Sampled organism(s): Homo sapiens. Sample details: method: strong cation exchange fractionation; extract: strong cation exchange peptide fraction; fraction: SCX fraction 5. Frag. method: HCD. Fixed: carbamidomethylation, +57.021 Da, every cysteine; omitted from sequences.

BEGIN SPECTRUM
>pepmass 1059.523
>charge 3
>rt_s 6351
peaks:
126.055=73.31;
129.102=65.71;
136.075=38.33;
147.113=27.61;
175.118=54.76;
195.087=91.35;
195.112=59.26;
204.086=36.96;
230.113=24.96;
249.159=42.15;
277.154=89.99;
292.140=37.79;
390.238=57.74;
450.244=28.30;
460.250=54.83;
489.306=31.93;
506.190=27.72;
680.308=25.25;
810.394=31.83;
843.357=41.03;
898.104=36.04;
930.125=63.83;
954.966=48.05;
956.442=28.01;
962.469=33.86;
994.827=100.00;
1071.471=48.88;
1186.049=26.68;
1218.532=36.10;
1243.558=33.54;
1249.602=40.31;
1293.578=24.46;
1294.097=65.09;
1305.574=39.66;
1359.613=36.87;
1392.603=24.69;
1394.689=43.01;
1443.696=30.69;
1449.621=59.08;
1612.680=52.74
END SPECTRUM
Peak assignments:
147.113: y1+ +K
810.394: y7+
1394.689: y26++
962.469: y27+++ +P
994.827: y28+++ +P
195.087: b2+ +GH
292.140: b3+ +P
129.102: y1-H2O+
230.113: y4-H2O++
136.075: imm. Y
Proposed sequence: GHPPPPPPPPEYGPHADSPVLMVYGLDQSK (tentative)